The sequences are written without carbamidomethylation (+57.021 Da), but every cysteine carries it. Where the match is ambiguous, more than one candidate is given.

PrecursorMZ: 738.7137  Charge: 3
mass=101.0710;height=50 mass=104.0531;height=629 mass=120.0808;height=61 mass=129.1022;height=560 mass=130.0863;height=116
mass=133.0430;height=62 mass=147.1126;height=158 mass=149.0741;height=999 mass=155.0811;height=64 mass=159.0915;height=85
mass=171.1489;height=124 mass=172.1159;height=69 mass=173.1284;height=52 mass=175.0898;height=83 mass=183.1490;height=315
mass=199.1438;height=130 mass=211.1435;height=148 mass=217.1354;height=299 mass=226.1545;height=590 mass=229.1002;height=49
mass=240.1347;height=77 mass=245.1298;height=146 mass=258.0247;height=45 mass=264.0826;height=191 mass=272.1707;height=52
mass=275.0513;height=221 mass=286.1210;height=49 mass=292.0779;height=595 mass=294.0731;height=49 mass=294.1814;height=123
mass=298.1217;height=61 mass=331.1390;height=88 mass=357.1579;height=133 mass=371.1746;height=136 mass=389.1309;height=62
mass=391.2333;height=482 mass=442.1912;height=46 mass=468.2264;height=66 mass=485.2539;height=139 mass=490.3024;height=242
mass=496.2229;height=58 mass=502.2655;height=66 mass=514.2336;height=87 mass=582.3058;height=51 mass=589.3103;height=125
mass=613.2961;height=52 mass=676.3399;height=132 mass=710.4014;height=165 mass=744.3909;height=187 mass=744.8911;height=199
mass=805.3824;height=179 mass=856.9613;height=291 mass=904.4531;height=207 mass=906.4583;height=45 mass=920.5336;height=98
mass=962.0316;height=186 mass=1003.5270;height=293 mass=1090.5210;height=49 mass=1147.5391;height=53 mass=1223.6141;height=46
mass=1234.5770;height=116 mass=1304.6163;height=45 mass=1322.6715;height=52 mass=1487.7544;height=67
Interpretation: MCPLPKPMQKPGMIDVPFK (99%)
Formula: C100H164N24O24S4 | Theoretical neutral mass: 2213.1233 Da | Matched intensity: 52% | Backbone bonds with an ion: 9 of 18 | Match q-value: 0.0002
Annotation: imm(Q) = 101.0710, imm(M) = 104.0531, imm(F) = 120.0808, y(1)-H2O = 129.1022, y(1)-NH3 = 130.0863, imm(C(cam)) = 133.0430, y(1) = 147.1126, a(2) = 264.0826, internal PGM = 286.1210, b(2) = 292.0779, y(2) = 294.1814, internal PMQ = 357.1579, internal CPL = 371.1746, b(3) = 389.1309, y(3) = 391.2333, internal CPLP = 468.2264, internal KPMQ = 485.2539, y(4) = 490.3024, y(9)²⁺ = 502.2655, internal PGMID = 514.2336, internal PKPMQ = 582.3058, internal PGMIDV = 613.2961, internal PKPMQK = 710.4014, y(13)²⁺ = 744.3909, y(13)²⁺ 13C = 744.8911, y(15)²⁺ = 856.9613, y(17)²⁺ = 962.0316, y(9) = 1003.5270

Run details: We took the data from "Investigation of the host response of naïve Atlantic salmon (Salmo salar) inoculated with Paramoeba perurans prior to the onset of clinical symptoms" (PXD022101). Source organism: Salmo salar. The sample: material: blood serum. For digestion, trypsin was used. Data were collected with HCD fragmentation on Q Exactive.